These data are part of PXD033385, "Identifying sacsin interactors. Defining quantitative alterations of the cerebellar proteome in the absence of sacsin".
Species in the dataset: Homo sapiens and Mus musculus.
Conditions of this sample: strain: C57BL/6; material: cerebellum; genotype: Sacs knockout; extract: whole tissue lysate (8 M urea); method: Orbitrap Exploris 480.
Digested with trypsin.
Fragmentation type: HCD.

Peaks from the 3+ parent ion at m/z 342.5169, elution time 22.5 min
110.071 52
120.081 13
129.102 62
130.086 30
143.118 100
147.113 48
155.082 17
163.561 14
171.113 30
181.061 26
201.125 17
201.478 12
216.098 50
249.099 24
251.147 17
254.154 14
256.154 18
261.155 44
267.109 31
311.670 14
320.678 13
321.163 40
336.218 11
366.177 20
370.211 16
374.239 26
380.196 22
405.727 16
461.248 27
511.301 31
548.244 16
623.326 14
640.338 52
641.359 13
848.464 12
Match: SQAVEHINK
Certainty: 0.99
Other candidates: none
Elemental formula: C43H72N14O15
Error: -1.3 ppm
Intensity explained: 77%
Backbone bonds with an ion: 7 of 8
Neutral mass: 1024.529 Da
Peptide ends: one end was not made by the enzyme
Order taken from the database: S1-Q2
Fragment matches: 147.113 [y1+] | 261.155 [y2+] | 374.239 [y3+] | 511.301 [y4+] | 256.154 [y4++] | 640.338 [y5+] | 320.678 [y5++] | 370.211 [y6++] | 405.727 [y7++] | 216.098 [b2+] | 129.102 [y1-H2O+] | 130.086 [y1-NH3+] | 623.326 [y5-NH3+] | 311.670 [y5-H2O++] | 461.248 [y8-NH3++] | 143.118 [internal-AV-CO] | 171.113 [internal-AV] | 249.099 [internal-EH-H2O] | 267.109 [internal-EH] | 366.177 [internal-VEH] | 380.196 [internal-EHI] | 110.071 [H immonium]